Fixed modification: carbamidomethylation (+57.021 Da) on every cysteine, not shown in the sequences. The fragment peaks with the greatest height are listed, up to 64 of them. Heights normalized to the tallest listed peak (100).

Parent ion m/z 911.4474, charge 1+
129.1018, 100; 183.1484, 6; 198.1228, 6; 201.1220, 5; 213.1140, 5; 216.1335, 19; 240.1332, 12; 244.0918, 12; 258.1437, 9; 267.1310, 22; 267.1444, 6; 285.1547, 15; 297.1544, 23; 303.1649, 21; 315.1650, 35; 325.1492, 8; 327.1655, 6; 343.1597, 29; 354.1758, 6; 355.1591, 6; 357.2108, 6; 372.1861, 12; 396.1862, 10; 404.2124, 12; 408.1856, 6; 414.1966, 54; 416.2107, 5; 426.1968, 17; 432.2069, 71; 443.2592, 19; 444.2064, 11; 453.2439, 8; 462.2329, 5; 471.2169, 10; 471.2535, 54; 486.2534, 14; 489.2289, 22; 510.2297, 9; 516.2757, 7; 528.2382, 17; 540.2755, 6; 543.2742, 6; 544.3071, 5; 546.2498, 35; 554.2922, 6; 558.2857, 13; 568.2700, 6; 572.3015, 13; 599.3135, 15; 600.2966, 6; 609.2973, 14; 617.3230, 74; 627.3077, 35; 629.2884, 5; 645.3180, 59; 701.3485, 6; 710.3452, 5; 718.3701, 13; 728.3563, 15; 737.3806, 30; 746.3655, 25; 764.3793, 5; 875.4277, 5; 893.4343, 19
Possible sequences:
- SSKEGGVTF, 99%
PTMs: none
Precursor error: +0.6 ppm
Explained intensity: 59%
Protein: Signal transducer and activator of transcription 3 (STAT3, P40763)
Location: 613-621
Observed mass: 910.440 Da
Explained peaks:
| m/z | ion |
|---|---|
| 240.1332 | internal-GVT-H2O |
| 244.0918 | internal-EGG |
| 258.1437 | internal-GVT |
| 267.1310 | y(2) |
| 297.1544 | internal-KEG-H2O |
| 303.1649 | b(3) |
| 315.1650 | internal-KEG |
| 343.1597 | internal-EGGV |
| 372.1861 | internal-KEGG |
| 404.2124 | a(4) |
| 414.1966 | b(4)-H2O |
| 432.2069 | b(4) |
| 462.2329 | y(5)-H2O |
| 471.2169 | b(5)-H2O |
| 489.2289 | b(5) |
| 528.2382 | b(6)-H2O |
| 546.2498 | b(6) |
| 617.3230 | a(7) |
| 627.3077 | b(7)-H2O |
| 645.3180 | b(7) |
| 718.3701 | a(8) |
| 728.3563 | b(8)-H2O |
| 737.3806 | y(7) |
| 746.3655 | b(8) |
| 893.4343 | precursor-H2O |

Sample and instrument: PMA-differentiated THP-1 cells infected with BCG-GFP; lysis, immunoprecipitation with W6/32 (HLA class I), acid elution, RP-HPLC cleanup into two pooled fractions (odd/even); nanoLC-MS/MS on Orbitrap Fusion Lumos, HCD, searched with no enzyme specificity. Conditions of this sample: organism: Homo sapiens infected with Mycobacterium bovis BCG; strain: THP-1; material: macrophage-like cells (PMA-differentiated); treatment: infection with BCG-GFP; extract: HLA class I-bound peptides (W6/32 immunoprecipitation); fraction: pooled even HPLC fractions. Was there a digestion step? No, the peptides were measured without protease treatment. The spectra were recorded on Orbitrap Fusion Lumos.